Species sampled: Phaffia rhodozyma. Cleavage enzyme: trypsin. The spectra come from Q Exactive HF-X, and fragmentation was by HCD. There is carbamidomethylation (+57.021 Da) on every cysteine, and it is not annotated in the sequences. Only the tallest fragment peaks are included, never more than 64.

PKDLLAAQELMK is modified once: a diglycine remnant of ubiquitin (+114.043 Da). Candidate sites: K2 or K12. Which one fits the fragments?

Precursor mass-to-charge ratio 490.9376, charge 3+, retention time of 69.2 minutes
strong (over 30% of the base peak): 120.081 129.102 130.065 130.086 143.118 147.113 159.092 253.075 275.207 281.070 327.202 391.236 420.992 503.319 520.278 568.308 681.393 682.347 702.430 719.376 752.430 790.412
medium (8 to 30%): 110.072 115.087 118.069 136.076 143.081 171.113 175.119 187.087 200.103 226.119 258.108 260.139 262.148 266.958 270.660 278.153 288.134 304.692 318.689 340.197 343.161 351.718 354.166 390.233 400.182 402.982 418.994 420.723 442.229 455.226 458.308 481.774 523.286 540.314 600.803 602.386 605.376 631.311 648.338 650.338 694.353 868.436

The modification sits at K2, so the peptide is PK(+114.04)DLLAAQELMK. Localization to K2 is in line with b4 at 568.308, y6 at 719.376 and y7 at 790.412; localization to K12 is not.

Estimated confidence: 0.99
Assigned peaks:
  129.102 y1-H2O
  130.086 y1-NH3
  147.113 y1
  278.153 y2
  340.197 b2
  391.236 y3
  400.182 int. AAQE
  442.229 int. AQEL
  455.226 b3
  520.278 y4
  540.314 a4
  568.308 b4
  631.311 y5-NH3
  648.338 y5
  681.393 b5
  719.376 y6
  752.430 b6
  790.412 y7